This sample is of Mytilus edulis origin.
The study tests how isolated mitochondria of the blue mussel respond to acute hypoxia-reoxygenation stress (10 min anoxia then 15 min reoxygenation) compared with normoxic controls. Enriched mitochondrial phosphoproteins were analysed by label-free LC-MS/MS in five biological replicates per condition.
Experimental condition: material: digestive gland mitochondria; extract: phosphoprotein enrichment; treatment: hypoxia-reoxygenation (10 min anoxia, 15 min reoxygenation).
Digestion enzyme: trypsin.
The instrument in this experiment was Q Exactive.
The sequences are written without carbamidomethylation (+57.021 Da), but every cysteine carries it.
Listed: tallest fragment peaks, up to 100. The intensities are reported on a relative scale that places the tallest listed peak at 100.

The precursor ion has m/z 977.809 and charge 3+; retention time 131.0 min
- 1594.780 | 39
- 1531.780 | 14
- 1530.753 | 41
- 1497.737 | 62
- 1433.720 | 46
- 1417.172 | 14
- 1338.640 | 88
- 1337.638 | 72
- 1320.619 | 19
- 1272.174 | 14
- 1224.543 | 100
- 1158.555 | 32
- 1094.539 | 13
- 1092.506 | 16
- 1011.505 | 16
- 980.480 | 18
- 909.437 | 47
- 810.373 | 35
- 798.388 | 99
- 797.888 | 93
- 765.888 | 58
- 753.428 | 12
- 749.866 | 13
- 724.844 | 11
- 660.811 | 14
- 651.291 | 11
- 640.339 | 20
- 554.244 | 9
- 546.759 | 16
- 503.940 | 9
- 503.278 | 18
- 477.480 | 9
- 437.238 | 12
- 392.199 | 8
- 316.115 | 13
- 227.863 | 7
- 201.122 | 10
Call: KYFDQQVAEDLPPEIM(+15.99)EELHNLEK
Certainty: very strong
Other possibilities: none in contention
PTMs: oxidation on M16
Monoisotopic mass: 2930.4008 Da
Protein's organism: Mytilus edulis
Measured neutral mass: 2930.405 Da
Assignments:
int. AED	316.115
int. LPPE	437.238
y4	503.278
b9-NH3++	546.759
y5	640.339
b11-NH3++	660.811
y6	753.428
y13-CH4SO++	765.888
y13++	797.888
y13++ M+1	798.388
b6	810.373
b7	909.437
b8	980.480
y8	1011.505
b9-NH3	1092.506
y9-CH4SO	1094.539
y9	1158.555
b10	1224.543
y22++	1320.619
b11	1337.638
b11 M+1	1338.640
y12-CH4SO	1433.720
y12	1497.737
y13	1594.780